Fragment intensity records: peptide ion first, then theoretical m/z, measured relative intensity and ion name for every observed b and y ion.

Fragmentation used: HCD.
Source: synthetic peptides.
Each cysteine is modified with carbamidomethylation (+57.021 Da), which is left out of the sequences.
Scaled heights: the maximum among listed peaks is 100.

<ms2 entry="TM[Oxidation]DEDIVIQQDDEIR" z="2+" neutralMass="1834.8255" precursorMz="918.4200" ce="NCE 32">
<x>175.12 249.09 288.20 364.12 417.25 493.16 532.27 608.19 647.30 721.27 775.36 820.34 903.42 933.42 1016.50 1115.57 1228.65 1343.68 1472.72 1587.75</x>
<rel>12 27 14 20 17 13 19 39 14 16 28 10 63 2 100 93 25 25 10 25</rel>
<label>"y1+" "b2+" "y2+" "b3+" "y3+" "b4+" "y4+" "b5+" "y5+" "b6+" "y6+" "b7+" "y7+" "b8+" "y8+" "y9+" "y10+" "y11+" "y12+" "y13+"</label>
</ms2>

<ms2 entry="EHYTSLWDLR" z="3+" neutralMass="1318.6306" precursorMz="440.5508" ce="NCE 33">
<x>175.12 267.11 288.20 295.16 403.23 430.17 531.22 589.31 618.25 702.39 731.34</x>
<rel>23 32 100 2 43 21 5 46 8 4 3</rel>
<label>"y1+" "b2+" "y2+" "y4++" "y3+" "b3+" "b4+" "y4+" "b5+" "y5+" "b6+"</label>
</ms2>

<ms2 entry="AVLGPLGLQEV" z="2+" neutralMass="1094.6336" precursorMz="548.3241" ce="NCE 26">
<x>118.09 171.11 247.13 284.20 341.22 375.19 438.27 551.36 608.38 721.46 755.43 812.45 849.52 925.54 978.56</x>
<rel>74 100 40 25 21 27 16 62 40 43 49 71 84 26 64</rel>
<label>"y1+" "b2+" "y2+" "b3+" "b4+" "y3+" "b5+" "b6+" "b7+" "b8+" "y7+" "y8+" "b9+" "y9+" "b10+"</label>
</ms2>

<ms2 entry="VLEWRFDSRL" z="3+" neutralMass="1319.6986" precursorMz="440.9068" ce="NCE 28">
<x>132.10 213.16 375.24 397.22 490.26 554.78 611.32 637.33</x>
<rel>3 7 26 1 33 100 79 3</rel>
<label>"y1+" "b2+" "y3+" "y6++" "y4+" "y8++" "y9++" "y5+"</label>
</ms2>

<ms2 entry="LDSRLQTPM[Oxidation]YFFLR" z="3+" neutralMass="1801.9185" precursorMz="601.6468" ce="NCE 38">
<x>175.12 229.12 288.20 293.17 357.20 407.72 435.27 456.25 472.25 495.25 582.34 585.34 713.39 744.40 745.40 758.37 787.91 814.44 845.42 892.44 989.49 1058.53</x>
<rel>47 18 13 1 2 2 40 3 23 18 66 10 37 2 100 1 7 42 5 15 11 3</rel>
<label>"y1+" "b2+" "y2+" "b5++" "b6++" "b7++" "y3+" "b8++" "b4+" "y7++" "y4+" "b5+" "b6+" "y11++" "y5+" "b12++" "y12++" "b7+" "y13++" "y6+" "y7+" "b9+"</label>
</ms2>